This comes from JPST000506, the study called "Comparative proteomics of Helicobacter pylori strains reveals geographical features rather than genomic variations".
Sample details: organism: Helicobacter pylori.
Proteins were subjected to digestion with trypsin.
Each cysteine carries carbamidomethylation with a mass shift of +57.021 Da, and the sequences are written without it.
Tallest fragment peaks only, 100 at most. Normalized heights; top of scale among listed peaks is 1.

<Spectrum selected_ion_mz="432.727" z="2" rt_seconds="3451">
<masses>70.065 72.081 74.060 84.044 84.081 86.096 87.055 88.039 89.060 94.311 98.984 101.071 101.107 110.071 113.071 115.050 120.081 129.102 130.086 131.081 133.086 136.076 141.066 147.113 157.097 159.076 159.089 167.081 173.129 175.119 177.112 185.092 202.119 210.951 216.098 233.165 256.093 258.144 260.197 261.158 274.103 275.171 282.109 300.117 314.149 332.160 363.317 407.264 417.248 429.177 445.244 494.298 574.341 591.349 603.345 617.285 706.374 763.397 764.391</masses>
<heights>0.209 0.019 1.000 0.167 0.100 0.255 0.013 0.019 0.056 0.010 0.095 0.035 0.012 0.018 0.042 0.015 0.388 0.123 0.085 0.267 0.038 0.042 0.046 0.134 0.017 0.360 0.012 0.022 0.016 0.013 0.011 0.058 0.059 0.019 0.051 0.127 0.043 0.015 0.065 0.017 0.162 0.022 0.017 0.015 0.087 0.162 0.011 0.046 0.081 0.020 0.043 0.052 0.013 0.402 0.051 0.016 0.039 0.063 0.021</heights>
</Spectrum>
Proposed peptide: TGDPSFIK
Reliability: 99%
Other candidates: -
PTMs: none; Theoretical neutral mass: 863.4389 Da; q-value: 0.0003; Measured neutral mass: 863.439 Da; Order taken from the database: none
Assigned peaks: 147.113: y1 +K; 260.197: y2 +I; 407.264: y3 +F; 494.298: y4 +S; 591.349: y5 +P; 706.374: y6 +D; 763.397: y7 +G; 159.076: b2 +TG; 274.103: b3 +D; 129.102: y1-H2O; 130.086: y1-NH3; 141.066: b2-H2O; 256.093: b3-H2O; 74.060: a1; 131.081: a2; 157.097: PS-CO internal; 167.081: PS-H2O internal; 185.092: PS internal; 233.165: FI-CO internal; 261.158: FI internal; 282.109: DPS-H2O internal; 300.117: DPS internal; 314.149: PSF-H2O internal; 332.160: PSF internal; 445.244: PSFI internal; 70.065: imm P; 84.081: imm K-NH3; 86.096: imm L/I; 88.039: imm D; 101.107: imm K; 120.081: imm F